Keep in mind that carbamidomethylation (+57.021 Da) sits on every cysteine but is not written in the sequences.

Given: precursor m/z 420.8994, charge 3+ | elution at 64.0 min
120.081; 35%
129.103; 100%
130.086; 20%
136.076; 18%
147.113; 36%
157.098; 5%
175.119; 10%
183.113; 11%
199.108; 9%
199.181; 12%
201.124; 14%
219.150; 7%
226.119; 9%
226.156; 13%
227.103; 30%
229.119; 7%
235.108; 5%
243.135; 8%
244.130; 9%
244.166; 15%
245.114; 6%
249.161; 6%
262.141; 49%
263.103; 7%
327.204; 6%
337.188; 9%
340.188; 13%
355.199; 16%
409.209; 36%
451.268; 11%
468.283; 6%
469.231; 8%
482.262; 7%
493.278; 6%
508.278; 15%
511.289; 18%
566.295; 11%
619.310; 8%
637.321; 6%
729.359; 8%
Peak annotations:
ion	m/z
y1 +K	147.113
y2 +D	262.141
y3 +F	409.209
y4 +V	508.278
y5 +E	637.321
b2 +GV	157.098
b5 +KPE	511.289
y1-17	130.086
y2-18	244.130
y2-17	245.114
y5-18	619.310
b4-17(2+)	183.113
b5-18	493.278
a2	129.103
internal-PE-28	199.108
internal-EV-28	201.124
internal-KP	226.156
internal-PE	227.103
internal-EV	229.119
internal-FD-28	235.108
internal-EI	243.135
internal-FD	263.103
internal-KPE-18	337.188
internal-PEI	340.188
internal-KPE	355.199
internal-KPEI	468.283
internal-PEIE	469.231
imm F	120.081
Putative IDs:
- GVKPEIEVFDK [99%]
Modified residues: none | Explained intensity: 81% | Protein match: 3-keto-5-aminohexanoate cleavage enzyme (kce, Q8RHX2) | Residues: 139-149 | Species: Fusobacterium nucleatum | Observed mass: 1259.676 Da | Residues the ladder does not order: G1-V2, K3-E5

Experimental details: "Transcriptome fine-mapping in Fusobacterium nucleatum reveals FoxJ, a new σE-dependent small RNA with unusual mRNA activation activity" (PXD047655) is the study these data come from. The sample was prepared from Fusobacterium nucleatum subsp. nucleatum ATCC 23726. Sample conditions: strain: ATCC 23726; material: cells; genome: NZ_CP028109.1. Digestion protease: trypsin. Measured on Orbitrap Fusion (HCD).